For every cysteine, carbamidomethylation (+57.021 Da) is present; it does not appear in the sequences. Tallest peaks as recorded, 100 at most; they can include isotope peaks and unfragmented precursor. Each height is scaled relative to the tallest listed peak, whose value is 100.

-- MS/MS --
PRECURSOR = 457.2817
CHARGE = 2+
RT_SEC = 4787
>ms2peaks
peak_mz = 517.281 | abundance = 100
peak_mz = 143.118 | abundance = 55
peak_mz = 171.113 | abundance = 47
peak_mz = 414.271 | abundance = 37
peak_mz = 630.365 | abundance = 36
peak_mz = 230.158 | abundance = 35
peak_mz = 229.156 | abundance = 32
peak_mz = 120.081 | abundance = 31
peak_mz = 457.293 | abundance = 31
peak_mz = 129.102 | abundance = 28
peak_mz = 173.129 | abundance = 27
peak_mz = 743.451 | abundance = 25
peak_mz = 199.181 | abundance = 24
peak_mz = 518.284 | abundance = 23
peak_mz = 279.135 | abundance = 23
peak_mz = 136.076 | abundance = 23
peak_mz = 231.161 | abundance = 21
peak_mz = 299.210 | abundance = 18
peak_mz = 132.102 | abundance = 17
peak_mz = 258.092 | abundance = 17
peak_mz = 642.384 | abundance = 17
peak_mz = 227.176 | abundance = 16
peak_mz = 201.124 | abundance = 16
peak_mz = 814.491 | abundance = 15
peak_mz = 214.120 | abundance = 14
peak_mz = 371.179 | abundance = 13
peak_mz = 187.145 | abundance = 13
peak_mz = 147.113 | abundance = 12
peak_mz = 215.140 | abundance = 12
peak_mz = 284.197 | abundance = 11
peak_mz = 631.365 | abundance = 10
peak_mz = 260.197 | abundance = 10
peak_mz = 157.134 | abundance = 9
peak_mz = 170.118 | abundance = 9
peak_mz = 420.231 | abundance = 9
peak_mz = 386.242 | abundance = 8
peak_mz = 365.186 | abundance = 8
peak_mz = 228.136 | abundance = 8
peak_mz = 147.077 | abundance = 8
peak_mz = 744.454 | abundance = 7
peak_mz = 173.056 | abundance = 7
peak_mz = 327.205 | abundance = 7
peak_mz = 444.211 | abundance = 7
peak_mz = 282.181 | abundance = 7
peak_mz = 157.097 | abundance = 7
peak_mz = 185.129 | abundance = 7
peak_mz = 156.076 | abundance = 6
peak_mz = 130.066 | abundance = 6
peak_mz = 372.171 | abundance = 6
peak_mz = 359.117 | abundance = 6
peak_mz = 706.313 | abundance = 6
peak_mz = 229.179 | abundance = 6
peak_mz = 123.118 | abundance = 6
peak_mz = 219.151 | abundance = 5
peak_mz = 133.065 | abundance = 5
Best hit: VAILPCLK (firm, 99%)
Theoretical neutral mass: 912.5467 Da | Precursor error: +2.4 ppm | Explained intensity: 42% | Cleavages seen: 7 of 7 | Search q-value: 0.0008 | Organism: Danio rerio | Measured neutral mass: 912.549 Da | Stretches of unproven order: none
Fragment matches:
129.102  y1-H2O
143.118  a2
147.113  y1
171.113  b2
260.197  y2
284.197  b3
371.179  internal LPC
420.231  y3
517.281  y4
518.284  y4 isotope
630.365  y5
631.365  y5 isotope
743.451  y6
744.454  y6 isotope
814.491  y7

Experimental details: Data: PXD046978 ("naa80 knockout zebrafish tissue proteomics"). The biological material was derived from Danio rerio. Zebrafish carrying CRISPR knockout alleles of naa80, the actin N-terminal acetyltransferase, were used to test whether Naa80 acetylates actins in vivo. Skeletal muscle, heart and gut from wild-type, heterozygous and homozygous (two allele) adult fish were analysed by shotgun proteomics to read actin N-terminal acetylation status. Experimental condition: material: gut; genotype: wild type. Enzyme: trypsin. Acquisition details: instrument Orbitrap Exploris 480, fragmentation HCD.